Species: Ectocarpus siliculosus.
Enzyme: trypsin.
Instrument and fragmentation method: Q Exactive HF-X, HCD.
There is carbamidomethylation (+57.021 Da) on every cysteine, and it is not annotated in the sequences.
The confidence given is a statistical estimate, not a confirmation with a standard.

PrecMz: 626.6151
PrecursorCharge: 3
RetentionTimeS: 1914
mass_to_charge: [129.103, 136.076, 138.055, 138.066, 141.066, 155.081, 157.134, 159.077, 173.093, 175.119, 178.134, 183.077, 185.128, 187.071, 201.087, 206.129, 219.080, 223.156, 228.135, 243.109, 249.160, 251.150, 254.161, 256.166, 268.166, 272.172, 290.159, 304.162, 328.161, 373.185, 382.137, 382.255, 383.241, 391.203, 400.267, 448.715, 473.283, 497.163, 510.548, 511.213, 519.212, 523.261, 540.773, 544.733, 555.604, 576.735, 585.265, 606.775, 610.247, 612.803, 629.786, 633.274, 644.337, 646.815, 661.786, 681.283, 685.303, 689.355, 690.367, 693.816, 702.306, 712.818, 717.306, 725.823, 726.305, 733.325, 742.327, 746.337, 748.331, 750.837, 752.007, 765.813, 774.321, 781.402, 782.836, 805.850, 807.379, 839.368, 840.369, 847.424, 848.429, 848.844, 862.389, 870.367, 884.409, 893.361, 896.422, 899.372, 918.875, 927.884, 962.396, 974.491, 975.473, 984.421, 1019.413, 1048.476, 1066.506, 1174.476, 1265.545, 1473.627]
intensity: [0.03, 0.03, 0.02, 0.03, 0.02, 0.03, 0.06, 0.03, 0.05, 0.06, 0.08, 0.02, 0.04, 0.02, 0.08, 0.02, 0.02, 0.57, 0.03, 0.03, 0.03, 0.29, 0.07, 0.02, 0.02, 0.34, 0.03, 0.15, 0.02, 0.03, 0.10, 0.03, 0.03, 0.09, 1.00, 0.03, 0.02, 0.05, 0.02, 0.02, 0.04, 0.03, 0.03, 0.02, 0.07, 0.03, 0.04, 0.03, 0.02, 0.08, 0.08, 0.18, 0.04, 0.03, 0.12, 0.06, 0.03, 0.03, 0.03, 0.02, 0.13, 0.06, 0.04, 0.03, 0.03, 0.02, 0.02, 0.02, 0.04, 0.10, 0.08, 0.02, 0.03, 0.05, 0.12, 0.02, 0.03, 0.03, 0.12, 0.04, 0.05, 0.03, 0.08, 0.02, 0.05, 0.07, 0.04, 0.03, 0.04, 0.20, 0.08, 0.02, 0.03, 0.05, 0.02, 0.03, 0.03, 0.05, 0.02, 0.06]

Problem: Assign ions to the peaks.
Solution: 173.093: a2+, 175.119: y1+, 183.077: b2-H2O+, 201.087: b2+, 304.162: y2+, 544.733: y9-CH4SO++, 576.735: y9++, 629.786: y11-CH4SO++, 633.274: y10++, 661.786: y11++, 693.816: y12-CH4SO++, 717.306: y12-NH3++, 725.823: y12++, 750.837: y13-CH4SO++, 774.321: y13-NH3++, 782.836: y13++, 1019.413: y8-H2O+, 1265.545: y10+

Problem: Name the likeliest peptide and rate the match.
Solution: EAINQGLDEEM(ox)GRDER - confident
Probable second peptide in the scan: HIGTGGMADTRDPDALDHEDPRK (4+, m/z 626.80): 251.150: b2+, 400.267: y3+, 523.261: b6+, 644.337: y5+, 781.402: y6+, 840.369: b9+, 896.422: y7+